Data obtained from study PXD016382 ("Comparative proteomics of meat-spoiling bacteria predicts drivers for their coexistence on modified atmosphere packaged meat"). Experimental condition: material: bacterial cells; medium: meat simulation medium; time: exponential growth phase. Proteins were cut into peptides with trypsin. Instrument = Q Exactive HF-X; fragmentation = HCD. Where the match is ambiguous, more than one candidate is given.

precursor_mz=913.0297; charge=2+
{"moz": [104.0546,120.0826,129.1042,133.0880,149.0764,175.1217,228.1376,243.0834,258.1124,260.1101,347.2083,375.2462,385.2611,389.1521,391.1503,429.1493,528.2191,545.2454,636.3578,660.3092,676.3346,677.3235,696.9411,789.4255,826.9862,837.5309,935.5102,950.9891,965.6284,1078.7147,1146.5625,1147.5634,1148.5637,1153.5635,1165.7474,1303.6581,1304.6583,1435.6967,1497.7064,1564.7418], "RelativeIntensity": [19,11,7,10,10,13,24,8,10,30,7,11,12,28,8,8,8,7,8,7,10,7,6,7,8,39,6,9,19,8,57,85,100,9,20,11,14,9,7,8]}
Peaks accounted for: 175.1217 y_1, 385.2611 y_3, 837.5309 y_7, 965.6284 y_8, 1078.7147 y_9, 1165.7474 y_10, 696.9411 y_12²⁺, 826.9862 y_14²⁺, 660.3092 b_6, 104.0546 immonium M
Matches: {"TAMENLSIKPIIEPIR": "99%"}
Mods: none | Theoretical neutral mass: 1824.0179 Da | Cleavages seen: 8 of 15 | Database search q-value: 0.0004 | Source protein: Peptidase T (pepT, A0A2R8A0R2) | Residues: 340-355 | Taxon: Carnobacterium divergens | Precursor neutral mass: 1824.045 Da